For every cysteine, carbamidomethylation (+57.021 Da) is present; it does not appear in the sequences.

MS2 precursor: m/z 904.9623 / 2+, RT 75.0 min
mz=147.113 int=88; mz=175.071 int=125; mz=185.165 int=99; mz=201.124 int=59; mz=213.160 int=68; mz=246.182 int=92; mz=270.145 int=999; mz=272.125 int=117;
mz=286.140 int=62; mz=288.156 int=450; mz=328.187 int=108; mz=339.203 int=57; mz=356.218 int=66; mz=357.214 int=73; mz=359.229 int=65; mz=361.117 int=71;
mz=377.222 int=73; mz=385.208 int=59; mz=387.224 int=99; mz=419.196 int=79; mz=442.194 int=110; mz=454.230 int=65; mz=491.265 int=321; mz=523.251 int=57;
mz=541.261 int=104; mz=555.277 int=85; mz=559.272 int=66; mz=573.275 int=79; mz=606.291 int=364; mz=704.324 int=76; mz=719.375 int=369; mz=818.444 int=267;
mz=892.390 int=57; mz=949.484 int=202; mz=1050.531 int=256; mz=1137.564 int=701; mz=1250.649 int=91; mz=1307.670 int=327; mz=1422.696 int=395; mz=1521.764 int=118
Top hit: SSIVDGLSTMVIDNMVK, probability 0.99
Modified residues: none | Chemical formula: C76H133N19O27S2 | Intensity explained: 90% | Observed mass: 1807.910 Da | Order not shown by the fragments: none
Peak annotations:
  270.15 b3-18
  1137.56 y10
  288.16 b3
  1422.70 y13
  719.38 y6
  606.29 y5
  1307.67 y12
  491.27 y4
  818.44 y7
  1050.53 y9
  949.48 y8
  175.07 b2
  1521.76 y14
  272.13 int(VDG)
  328.19 int(IVD)
  541.26 b6-18
  185.17 int(IV-28)
  387.22 b4
  246.18 y2
  1250.65 y11
  147.11 y1
  419.20 int(STMV)
  377.22 y3
  361.12 int(DNM)
  213.16 int(IV)
  559.27 b6
  359.23 a4
  286.14 int(DGL)
  385.21 int(IVDG)
  201.12 int(SI)

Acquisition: Digestion protease: trypsin. The peptide ions were fragmented by HCD; the mass spectrometer was Orbitrap Exploris 480.